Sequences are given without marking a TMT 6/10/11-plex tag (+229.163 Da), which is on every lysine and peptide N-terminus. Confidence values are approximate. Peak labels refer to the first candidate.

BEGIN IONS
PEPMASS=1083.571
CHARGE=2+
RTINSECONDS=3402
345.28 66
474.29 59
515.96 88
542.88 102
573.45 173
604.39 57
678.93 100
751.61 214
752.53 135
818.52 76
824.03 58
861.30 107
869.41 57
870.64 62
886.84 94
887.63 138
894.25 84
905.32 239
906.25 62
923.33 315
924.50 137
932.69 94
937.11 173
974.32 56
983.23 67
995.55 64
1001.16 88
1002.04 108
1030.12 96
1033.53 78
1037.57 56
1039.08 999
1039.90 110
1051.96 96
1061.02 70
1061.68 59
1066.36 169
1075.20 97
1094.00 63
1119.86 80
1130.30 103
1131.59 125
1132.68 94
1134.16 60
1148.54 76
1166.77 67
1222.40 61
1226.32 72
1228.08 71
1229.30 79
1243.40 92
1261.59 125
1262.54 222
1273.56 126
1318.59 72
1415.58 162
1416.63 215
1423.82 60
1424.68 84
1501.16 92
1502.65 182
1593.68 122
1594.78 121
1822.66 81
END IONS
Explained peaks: 751.61 [y4+]; 923.33 [y6+]; 1261.59 [y9+]; 1593.68 [y13+]; 345.28 [b1+]; 818.52 [b6+]; 905.32 [b7+]; 1130.30 [b9+]; 1243.40 [b10+]; 1415.58 [b12+]; 886.84 [b13++]; 1001.16 [b15++]; 1226.32 [b10-NH3+]; 974.32 [a8+]; 752.53 [y4+ isotope]; 906.25 [b7+ isotope]; 924.50 [y6+ isotope]; 1594.78 [y13+ isotope]
ID: DVEGSTSPQIGDKVEF (confident, 99%)
Explained intensity: 30%
Protein: Cold shock domain-containing protein E1 (CSDE1, O75534)
Species: Homo sapiens
Neutral mass: 2165.127 Da
Specificity: one end was not made by the enzyme
Stretches of unproven order: V2-E3, G4-T6, P8-Q9, G11-D12, V14-E15

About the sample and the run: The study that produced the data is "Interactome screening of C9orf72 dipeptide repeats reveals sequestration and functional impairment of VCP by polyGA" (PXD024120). The biological source of the sample is Homo sapiens. Conditions of this sample: strain: HEK293T; material: cells; extract: streptavidin pull-down of biotinylated proteins; mixed conditions: BioID2 alone, BioID2-polyGP, -polyGA, -polyPA, -polyGR, -polyPR, pools. The proteins underwent trypsin digestion. Acquisition details: instrument Orbitrap Fusion Lumos, fragmentation CID. Fragments were measured at unit resolution, so match them within 0.5 m/z.